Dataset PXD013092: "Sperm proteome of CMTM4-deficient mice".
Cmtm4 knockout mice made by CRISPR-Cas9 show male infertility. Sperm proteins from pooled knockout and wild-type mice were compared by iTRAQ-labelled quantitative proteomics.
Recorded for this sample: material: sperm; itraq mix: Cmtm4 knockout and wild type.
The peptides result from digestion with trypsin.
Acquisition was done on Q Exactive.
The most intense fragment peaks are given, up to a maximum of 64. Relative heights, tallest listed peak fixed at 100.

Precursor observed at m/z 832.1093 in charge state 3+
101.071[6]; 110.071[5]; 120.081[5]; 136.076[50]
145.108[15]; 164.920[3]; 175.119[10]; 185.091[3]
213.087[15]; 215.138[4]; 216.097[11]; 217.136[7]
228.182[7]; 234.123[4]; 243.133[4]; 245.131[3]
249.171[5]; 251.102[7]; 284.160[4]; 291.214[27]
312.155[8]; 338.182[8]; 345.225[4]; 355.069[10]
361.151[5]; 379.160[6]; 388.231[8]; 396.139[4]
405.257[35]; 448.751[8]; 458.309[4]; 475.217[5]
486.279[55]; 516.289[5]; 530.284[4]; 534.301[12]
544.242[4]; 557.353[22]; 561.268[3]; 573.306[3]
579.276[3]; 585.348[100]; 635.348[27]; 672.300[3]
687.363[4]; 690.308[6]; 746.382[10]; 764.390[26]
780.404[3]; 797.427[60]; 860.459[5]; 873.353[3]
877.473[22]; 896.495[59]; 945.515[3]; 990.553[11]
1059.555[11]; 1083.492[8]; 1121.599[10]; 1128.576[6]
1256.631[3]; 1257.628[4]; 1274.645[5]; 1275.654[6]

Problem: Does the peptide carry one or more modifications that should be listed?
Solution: Yes. What should be reported: an iTRAQ 4-plex tag on the N-terminus and an iTRAQ 4-plex tag on K20.

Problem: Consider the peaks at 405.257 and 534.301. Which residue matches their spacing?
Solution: The peaks are 129.044 apart, matching glutamate (E) with residue mass 129.043.

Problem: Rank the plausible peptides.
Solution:
1. (+144.10)-GLGNVPDVYSQVMLLETENK(+144.10), probability 0.99

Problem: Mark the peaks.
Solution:
* 101.071 = imm Q
* 136.076 = imm Y
* 145.108 = intact tag
* 185.091 = internal PD-CO
* 213.087 = internal PD
* 215.138 = internal LE-CO
* 216.097 = internal SQ
* 217.136 = internal ML-CO
* 243.133 = internal LE
* 245.131 = internal ML
* 251.102 = internal YS
* 291.214 = y1
* 312.155 = internal VPD
* 361.151 = internal YSQ-H2O
* 379.160 = internal YSQ
* 388.231 = y2-NH3
* 405.257 = y2
* 475.217 = internal PDVY
* 486.279 = b4
* 516.289 = y3-H2O
* 534.301 = y3
* 557.353 = a5
* 585.348 = b5
* 635.348 = y4
* 690.308 = internal PDVYSQ
* 746.382 = y5-H2O
* 764.390 = y5
* 780.404 = b7-NH3
* 797.427 = b7
* 877.473 = y6
* 896.495 = b8
* 990.553 = y7
* 1059.555 = b9
* 1121.599 = y8
* 1128.576 = b10-H2O
* 1256.631 = b11-H2O
* 1257.628 = b11-NH3
* 1274.645 = b11
* 1275.654 = b11 13C

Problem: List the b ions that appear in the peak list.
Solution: b4, b5, b7, b8, b9 and b11.

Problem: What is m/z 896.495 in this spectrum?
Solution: What appears at m/z 896.495 is b8, namely the first 8 residues (GLGNVPDV), charge 1+.

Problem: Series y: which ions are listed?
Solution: y1, y2, y3, y4, y5, y6, y7 and y8.